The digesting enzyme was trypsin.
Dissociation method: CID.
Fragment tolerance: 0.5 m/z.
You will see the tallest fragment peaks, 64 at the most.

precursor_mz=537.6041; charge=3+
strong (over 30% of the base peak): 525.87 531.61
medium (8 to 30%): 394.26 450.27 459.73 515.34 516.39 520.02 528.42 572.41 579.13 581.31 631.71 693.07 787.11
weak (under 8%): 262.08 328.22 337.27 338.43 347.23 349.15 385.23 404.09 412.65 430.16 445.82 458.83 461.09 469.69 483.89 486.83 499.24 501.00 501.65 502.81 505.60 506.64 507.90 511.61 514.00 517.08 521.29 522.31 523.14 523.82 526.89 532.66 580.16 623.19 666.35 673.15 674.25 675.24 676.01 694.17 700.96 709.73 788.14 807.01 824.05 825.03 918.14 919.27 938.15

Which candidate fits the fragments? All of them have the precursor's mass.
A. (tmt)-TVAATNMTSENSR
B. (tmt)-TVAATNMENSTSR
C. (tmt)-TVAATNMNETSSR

Pick C, (tmt)-TVAATNMNETSSR. b and y ion matches: 15 for A, 15 for B and 17 for C.

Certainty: almost certain, 99%
Peak identities:
ion	m/z
y2	262.08
y6++	347.23
y3	349.15
b6++	394.26
y7++	412.65
b2	430.16
y4	450.27
b7++	459.73
y8++	469.69
y9++	520.02
p-H2O+++	531.61
b4 or b9-H2O++	572.41
y5	579.13
y5 iso1	580.16
b9++	581.31
b10++ or y12-H2O++	631.71
b5	673.15
b5 iso1	674.25
y6	693.07
y6 iso1	694.17
b6	787.11
b6 iso1	788.14
y8	938.15